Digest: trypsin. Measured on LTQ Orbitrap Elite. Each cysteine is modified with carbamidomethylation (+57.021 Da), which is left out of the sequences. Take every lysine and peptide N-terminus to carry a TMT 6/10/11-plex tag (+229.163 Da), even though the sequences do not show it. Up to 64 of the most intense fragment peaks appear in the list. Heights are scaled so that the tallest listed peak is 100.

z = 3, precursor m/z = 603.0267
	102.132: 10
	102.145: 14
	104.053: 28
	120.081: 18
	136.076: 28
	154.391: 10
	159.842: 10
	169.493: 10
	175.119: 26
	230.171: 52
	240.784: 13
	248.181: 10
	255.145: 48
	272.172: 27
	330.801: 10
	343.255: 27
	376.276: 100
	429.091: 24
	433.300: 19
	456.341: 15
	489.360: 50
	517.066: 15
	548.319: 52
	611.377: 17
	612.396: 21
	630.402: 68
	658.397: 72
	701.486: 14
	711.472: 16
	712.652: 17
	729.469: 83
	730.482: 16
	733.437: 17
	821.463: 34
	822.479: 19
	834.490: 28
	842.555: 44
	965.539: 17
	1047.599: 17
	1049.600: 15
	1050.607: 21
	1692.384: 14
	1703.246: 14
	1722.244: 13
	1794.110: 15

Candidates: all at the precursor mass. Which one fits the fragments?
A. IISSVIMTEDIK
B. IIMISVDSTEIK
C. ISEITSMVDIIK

Answer: A (IISSVIMTEDIK). How many b and y ions match? 9 for A, 4 for B and 3 for C.

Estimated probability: 99%
Fragment matches:
376.276	y1
489.360	y2
733.437	y4
834.490	y5
343.255	b1
456.341	b2
630.402	b4
729.469	b5
842.555	b6
612.396	b4-H2O
711.472	b5-H2O
104.053	imm. M
230.171	whole tag